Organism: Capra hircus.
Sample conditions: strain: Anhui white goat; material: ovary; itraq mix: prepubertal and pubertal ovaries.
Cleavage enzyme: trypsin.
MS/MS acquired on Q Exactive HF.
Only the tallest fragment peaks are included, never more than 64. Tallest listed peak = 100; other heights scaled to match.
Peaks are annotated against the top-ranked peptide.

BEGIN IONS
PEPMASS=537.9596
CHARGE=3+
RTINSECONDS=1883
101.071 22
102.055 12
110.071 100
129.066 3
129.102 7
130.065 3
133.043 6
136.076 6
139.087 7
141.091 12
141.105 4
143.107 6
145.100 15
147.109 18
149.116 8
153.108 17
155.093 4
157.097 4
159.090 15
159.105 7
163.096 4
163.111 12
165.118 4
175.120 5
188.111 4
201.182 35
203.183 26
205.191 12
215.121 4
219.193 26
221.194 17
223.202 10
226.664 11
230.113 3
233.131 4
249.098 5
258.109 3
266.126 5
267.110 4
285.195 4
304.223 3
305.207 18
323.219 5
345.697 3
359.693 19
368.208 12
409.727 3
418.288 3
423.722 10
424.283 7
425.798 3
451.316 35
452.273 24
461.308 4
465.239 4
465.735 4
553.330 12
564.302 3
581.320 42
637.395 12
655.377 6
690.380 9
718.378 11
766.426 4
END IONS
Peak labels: immonium Q 101.071, immonium E 102.055, immonium H 110.071, immonium W 159.090, int QE-CO 230.113, int QE 258.109, int HQ 266.126, b3^2 359.693, b4^2 423.722, a1 424.283, y1 451.316, b1 452.273, a2 553.330, b2 581.320, y2 637.395, a3 690.380, b3 718.378
Interpretation: (itraq8)-FEHQEWK(itraq8)
Confidence: 98%
Chemical formula: C61[13C]14H110N18[15N]2O19; Theoretical neutral mass: 1610.8667 Da; Bonds covered: 6 of 6; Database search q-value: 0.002; Precursor neutral mass: 1610.857 Da